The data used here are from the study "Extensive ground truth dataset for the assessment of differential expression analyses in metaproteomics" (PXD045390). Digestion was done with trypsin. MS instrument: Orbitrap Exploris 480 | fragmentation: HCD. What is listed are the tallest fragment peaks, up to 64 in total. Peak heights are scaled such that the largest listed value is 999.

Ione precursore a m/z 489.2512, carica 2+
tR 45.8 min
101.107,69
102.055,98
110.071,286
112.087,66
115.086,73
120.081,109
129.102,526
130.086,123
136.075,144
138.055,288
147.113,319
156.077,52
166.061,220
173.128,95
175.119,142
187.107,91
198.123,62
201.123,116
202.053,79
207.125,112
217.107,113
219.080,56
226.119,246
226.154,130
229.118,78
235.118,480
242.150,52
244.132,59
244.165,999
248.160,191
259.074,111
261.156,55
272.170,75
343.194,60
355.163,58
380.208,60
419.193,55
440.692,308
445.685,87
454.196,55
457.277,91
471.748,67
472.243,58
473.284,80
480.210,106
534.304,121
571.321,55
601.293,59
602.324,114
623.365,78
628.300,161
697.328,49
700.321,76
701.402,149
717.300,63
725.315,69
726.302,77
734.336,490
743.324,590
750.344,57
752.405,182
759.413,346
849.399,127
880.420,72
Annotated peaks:
147.113: y1
244.165: y2
849.399: y7
244.132: b2
734.336: b6
129.102: y1-H2O
130.086: y1-NH3
226.154: y2-H2O
226.119: b2-H2O
601.293: b5-H2O
101.107: a1
120.081: immonium F
Plausible peptides:
1) KDLFDDPK: confident, 99%
Mods: none
Calculated mass: 976.4866 Da
Precursor error: +1.3 ppm
Explained intensity: 33%
Cleavages seen: 4 of 7
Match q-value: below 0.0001
Neutral mass: 976.488 Da
Order taken from the database: L3-D6